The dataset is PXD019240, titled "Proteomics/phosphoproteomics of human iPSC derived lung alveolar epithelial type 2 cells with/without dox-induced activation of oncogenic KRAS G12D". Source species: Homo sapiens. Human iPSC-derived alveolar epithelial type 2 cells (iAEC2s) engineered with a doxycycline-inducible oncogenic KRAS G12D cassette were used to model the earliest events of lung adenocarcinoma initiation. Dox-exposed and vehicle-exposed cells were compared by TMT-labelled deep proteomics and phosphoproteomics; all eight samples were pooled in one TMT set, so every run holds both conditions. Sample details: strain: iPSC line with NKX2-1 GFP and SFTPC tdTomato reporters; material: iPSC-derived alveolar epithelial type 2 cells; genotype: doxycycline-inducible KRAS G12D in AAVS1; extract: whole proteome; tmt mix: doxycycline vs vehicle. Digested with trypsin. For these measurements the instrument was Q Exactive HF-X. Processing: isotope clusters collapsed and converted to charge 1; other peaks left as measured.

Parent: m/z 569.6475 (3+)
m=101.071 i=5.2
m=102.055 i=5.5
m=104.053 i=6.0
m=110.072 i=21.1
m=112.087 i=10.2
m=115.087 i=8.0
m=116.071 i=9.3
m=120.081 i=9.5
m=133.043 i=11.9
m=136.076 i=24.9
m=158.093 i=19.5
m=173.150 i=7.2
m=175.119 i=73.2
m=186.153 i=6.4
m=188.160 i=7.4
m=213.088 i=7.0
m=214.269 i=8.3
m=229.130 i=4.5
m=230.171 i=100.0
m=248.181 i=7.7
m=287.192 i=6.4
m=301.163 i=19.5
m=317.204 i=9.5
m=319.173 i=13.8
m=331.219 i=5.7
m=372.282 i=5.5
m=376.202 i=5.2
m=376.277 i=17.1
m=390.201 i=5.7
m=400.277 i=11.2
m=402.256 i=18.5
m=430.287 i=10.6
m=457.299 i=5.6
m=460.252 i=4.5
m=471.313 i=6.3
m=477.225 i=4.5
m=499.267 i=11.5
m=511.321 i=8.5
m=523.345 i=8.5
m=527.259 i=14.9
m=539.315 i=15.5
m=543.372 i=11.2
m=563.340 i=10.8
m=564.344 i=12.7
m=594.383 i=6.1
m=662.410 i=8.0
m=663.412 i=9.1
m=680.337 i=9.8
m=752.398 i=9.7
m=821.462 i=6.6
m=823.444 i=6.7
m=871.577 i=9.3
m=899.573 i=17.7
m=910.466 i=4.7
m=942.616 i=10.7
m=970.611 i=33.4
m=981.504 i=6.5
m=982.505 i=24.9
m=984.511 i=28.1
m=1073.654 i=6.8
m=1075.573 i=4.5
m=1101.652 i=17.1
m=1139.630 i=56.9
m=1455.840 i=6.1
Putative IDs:
1. (+229.16)-TAHPDQYAAFK(+229.16) (99%)
Monoisotopic mass: 1705.9194 Da
Cleavages seen: 7 of 10
Precursor neutral mass: 1705.921 Da
Identified fragments: 376.277 y1; 523.345 y2; 594.383 y3; 331.219 b1; 402.256 b2; 539.315 b3; 376.202 b5^2; 511.321 a3; 101.071 Imm-Q; 110.072 Imm-H; 120.081 Imm-F; 136.076 Imm-Y; 230.171 cleaved tag